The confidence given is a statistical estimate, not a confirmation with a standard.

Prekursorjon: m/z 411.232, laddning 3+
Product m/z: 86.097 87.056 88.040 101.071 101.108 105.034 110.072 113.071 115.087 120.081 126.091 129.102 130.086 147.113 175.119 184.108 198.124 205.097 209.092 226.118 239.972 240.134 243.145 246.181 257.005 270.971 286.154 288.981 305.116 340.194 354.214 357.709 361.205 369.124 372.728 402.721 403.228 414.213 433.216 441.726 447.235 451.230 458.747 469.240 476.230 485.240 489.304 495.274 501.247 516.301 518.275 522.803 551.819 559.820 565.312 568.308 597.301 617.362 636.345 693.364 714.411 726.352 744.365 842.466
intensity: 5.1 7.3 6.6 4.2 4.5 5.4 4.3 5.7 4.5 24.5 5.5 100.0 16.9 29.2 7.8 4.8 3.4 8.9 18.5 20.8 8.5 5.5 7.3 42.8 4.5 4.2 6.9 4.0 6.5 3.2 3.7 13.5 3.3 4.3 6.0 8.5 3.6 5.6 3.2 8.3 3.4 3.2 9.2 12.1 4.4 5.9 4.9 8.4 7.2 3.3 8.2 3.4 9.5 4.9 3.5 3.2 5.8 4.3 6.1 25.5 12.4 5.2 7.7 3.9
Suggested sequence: NKFGAPQKDVK
Estimated probability: 0.99
Modified residues: none
Formula: C55H90N16O16
Calculated monoisotopic mass: 1230.6721 Da
Intensity explained: 61%
Backbone bonds with an ion: 9 of 10
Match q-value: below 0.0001
Organism: Homo sapiens
Neutral mass: 1230.674 Da
Assigned peaks: 147.113 [y1], 246.181 [y2], 361.205 [y3], 489.304 [y4], 617.362 [y5], 714.411 [y6], 357.709 [y6^2], 842.466 [y8], 495.274 [y9^2], 243.145 [b2], 447.235 [b4], 518.275 [b5], 129.102 [y1-H2O], 130.086 [y1-NH3], 226.118 [b2-NH3], 113.071 [b2-H2O^2], 501.247 [b5-NH3], 726.352 [b7-NH3], 485.240 [b9-NH3^2], 87.056 [a1], 354.214 [internal PQK], 469.240 [internal PQKD], 568.308 [internal PQKDV], 88.040 [immonium D], 101.071 [immonium Q], 101.108 [immonium K], 120.081 [immonium F]

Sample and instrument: The study's record names Homo sapiens and Mus musculus. Proteins were cut into peptides with trypsin. Instrument for these spectra: Q Exactive.